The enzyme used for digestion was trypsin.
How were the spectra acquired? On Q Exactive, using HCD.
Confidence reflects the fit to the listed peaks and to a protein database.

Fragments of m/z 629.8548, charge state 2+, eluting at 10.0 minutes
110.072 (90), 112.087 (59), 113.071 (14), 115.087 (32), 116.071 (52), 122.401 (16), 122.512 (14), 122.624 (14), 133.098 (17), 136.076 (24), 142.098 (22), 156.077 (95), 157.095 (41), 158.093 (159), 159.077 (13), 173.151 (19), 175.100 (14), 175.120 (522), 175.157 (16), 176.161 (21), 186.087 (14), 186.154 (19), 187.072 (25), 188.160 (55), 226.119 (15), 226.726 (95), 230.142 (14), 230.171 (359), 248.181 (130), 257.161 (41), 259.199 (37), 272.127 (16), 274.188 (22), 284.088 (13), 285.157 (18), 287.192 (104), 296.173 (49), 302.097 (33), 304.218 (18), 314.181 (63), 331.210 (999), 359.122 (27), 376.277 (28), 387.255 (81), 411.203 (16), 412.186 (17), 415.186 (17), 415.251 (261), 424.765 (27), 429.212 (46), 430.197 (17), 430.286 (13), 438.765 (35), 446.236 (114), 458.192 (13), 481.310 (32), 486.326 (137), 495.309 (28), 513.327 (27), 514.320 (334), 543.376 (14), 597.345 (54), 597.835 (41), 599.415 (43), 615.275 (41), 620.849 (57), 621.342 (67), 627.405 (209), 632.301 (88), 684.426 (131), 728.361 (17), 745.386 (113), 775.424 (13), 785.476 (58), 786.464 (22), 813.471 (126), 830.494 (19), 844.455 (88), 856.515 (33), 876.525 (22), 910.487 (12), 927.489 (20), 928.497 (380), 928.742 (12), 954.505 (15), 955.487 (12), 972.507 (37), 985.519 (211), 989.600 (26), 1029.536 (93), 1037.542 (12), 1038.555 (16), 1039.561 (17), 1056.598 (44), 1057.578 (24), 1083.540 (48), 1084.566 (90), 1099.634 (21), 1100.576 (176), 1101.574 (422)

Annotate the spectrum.
y1 (175.120) | y2 (274.188) | y3 (331.210) | y4 (446.236) | y6 (632.301) | y7 (745.386) | y8 (844.455) | y9 (972.507) | b1 (287.192) | b2 (415.251) | b3 (514.320) | b4 (627.405) | b5 (684.426) | b6 (813.471) | b7 (928.497) | b8 (985.519) | y1-NH3 (158.093) | y2-NH3 (257.161) | y3-NH3 (314.181) | y4-NH3 (429.212) | y6-NH3 (615.275) | y7-NH3 (728.361) | y9-H2O (954.505) | y9-NH3 (955.487) | b7-H2O (910.487) | a1 (259.199) | a2 (387.255) | a3 (486.326) | a4 (599.415) | a6 (785.476) | precursor-H2O(2+) (620.849) | precursor-NH3(2+) (621.342) | internal GV (157.095) | internal GE-CO (159.077) | internal GE (187.072) | internal DGV (272.127) | internal GED-H2O (284.088) | internal GED (302.097) | internal GEDG (359.122) | internal IGED (415.186) | imm(R-NH3) (112.087) | intact tag (230.171)

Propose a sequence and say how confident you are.
#1 (+229.16)-GQVIGEDGVR - 99%

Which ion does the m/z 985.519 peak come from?
Assignment for m/z 985.519: b8, i.e. the first 8 residues (GQVIGEDG), charge 1+.

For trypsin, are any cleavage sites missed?
No site was missed.